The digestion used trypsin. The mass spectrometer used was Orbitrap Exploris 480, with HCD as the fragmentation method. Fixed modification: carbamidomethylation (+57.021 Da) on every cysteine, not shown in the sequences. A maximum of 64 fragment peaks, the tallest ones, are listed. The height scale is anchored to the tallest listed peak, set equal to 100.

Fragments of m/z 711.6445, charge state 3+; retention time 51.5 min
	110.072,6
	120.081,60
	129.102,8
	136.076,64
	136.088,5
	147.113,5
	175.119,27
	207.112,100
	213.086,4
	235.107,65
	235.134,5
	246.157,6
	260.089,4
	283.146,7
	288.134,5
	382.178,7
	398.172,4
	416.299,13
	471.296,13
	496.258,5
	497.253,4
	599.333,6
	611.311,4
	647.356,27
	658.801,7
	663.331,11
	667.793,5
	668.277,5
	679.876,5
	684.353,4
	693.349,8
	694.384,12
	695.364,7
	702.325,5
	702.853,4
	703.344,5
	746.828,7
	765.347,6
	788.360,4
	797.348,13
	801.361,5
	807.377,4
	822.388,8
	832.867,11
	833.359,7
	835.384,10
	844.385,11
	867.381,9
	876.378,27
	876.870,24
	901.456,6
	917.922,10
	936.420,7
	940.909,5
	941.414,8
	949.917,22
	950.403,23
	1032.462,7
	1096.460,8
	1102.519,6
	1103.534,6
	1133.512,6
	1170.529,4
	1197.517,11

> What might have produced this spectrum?
1. AYFSATSAHTCTGDGGGM(+15.99)VAR (very strong, 99%)

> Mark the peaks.
110.072 immonium H; 120.081 immonium F; 136.076 immonium Y; 175.119 y(1); 207.112 a(2); 235.107 b(2); 246.157 y(2); 382.178 b(3); 398.172 internal YFS; 599.333 y(7)-CH4SO; 663.331 y(7); 667.793 y(13)++; 746.828 y(15)++; 765.347 y(16)-CH4SO++; 797.348 y(16)++; 832.867 y(17)++; 835.384 y(9); 844.385 y(18)-CH4SO++; 867.381 y(18)-H2O++; 876.378 y(18)++; 917.922 y(19)-CH4SO++; 936.420 b(9); 940.909 y(19)-H2O++; 941.414 y(19)-NH3++; 949.917 y(19)++; 1032.462 y(11)-CH4SO; 1096.460 y(11); 1133.512 y(12)-CH4SO; 1197.517 b(11)

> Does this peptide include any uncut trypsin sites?
Missed sites: 0.